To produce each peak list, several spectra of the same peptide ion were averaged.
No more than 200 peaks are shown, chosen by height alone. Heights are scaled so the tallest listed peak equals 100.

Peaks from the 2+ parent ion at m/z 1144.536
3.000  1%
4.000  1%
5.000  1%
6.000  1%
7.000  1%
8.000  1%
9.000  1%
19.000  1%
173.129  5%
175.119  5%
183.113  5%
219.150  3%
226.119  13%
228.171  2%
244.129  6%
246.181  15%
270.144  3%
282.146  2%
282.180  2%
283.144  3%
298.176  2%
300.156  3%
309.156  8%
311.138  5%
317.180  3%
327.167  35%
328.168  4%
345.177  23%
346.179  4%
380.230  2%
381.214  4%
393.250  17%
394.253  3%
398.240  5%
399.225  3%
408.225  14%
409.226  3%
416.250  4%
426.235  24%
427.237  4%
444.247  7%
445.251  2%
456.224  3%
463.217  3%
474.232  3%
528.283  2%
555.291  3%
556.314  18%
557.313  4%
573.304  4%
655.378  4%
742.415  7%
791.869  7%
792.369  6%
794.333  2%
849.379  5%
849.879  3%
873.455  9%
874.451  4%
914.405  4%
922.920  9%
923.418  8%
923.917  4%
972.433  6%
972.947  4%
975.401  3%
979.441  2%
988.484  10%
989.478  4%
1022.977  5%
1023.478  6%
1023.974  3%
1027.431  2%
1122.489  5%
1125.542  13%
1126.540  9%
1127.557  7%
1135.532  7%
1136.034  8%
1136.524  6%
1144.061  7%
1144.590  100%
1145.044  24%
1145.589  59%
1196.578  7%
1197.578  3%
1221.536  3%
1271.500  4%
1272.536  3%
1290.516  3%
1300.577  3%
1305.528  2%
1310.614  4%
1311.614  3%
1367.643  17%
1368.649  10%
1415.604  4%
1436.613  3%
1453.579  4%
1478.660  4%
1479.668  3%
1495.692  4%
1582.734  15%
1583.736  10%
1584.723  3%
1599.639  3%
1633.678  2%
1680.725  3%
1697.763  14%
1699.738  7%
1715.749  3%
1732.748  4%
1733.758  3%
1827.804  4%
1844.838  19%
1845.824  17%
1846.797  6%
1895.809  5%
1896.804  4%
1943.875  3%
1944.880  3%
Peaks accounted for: 226.119 -> b3-H2O, 228.171 -> y2-H2O, 244.129 -> b3, 246.181 -> y2, 283.144 -> internal-YF-CO, 311.138 -> internal-YF, 317.180 -> a4, 327.167 -> b4-H2O, 328.168 -> b4-H2O 13C, 345.177 -> b4, 346.179 -> b4 13C, 393.250 -> y3, 394.253 -> y3 13C, 416.250 -> a5, 426.235 -> b5-H2O, 427.237 -> b5-H2O 13C, 444.247 -> b5, 445.251 -> b5 13C, 463.217 -> internal-TVFD, 556.314 -> y4, 557.313 -> y4 13C, 573.304 -> b6-H2O, 655.378 -> y5, 742.415 -> y6, 791.869 -> y14²⁺, 792.369 -> y14²⁺ 13C, 849.379 -> y15²⁺, 849.879 -> y15²⁺ 13C, 873.455 -> y7, 874.451 -> y7 13C, 914.405 -> y16-NH3²⁺, 922.920 -> y16²⁺, 923.418 -> y16²⁺ 13C, 923.917 -> y16²⁺ 13C2, 988.484 -> y8, 989.478 -> y8 13C, 1022.977 -> y18²⁺, 1023.478 -> y18²⁺ 13C, 1023.974 -> y18²⁺ 13C2, 1125.542 -> y9, 1126.540 -> y9 13C, 1127.557 -> y9 13C2, 1135.532 -> p-H2O²⁺, 1136.034 -> p-H2O²⁺ 13C, 1136.524 -> p-H2O²⁺ 13C2, 1196.578 -> y10, 1197.578 -> y10 13C, 1300.577 -> b13, 1310.614 -> y11, 1311.614 -> y11 13C, 1367.643 -> y12, 1368.649 -> y12 13C, 1415.604 -> b14, 1478.660 -> y13-NH3, 1479.668 -> y13-NH3 13C, 1495.692 -> y13, 1582.734 -> y14, 1583.736 -> y14 13C, 1584.723 -> y14 13C2, 1633.678 -> b16, 1680.725 -> y15-NH3, 1697.763 -> y15, 1715.749 -> b17-NH3, 1732.748 -> b17, 1733.758 -> b17 13C, 1827.804 -> y16-NH3, 1844.838 -> y16, 1845.824 -> y16 13C, 1846.797 -> y16 13C2, 1895.809 -> b18, 1896.804 -> b18 13C, 1943.875 -> y17, 1944.880 -> y17 13C
Putative IDs:
1. GSVTVFDSQGNAHDMSVYFVK [99%]
Formula: C101H150N26O33S
Calculated mass: 2287.0579 Da
Matched intensity: 62%
Bonds covered: 17 of 20
Source protein: Flagellar hook protein FlgE (flgE, P75937)
Location: 182-202
Residues the ladder does not order: G1-V3, V20-K21

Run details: Taxon: Escherichia coli. How were the ions fragmented? By HCD.